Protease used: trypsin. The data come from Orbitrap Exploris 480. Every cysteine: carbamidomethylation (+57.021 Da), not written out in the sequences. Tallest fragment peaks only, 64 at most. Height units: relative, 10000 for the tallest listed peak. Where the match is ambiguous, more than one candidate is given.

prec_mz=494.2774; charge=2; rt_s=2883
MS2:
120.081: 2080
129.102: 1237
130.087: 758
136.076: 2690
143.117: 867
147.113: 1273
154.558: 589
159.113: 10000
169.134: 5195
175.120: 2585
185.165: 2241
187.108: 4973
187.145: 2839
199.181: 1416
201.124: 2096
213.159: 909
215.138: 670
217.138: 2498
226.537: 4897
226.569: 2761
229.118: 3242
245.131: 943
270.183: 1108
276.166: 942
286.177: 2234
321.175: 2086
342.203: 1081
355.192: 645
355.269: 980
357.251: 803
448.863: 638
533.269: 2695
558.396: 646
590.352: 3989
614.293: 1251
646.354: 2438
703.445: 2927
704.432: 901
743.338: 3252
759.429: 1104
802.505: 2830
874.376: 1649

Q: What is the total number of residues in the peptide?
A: It contains 9 residues.

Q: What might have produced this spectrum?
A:
1. DLLIAGETR	confident, 99%

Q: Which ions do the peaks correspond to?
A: b2 (229.118), y5 (533.269), y1 (175.120), y6 (646.354), a2 (201.124), y7 (759.429), b3 (342.203), y2 (276.166)
Likely co-fragmented peptide: SVVLGIVSSK/2 at m/z 494.81, with y1 (147.113), b2 (187.108), b3 (286.177), y3 (321.175), y6 (590.352), y8 (802.505)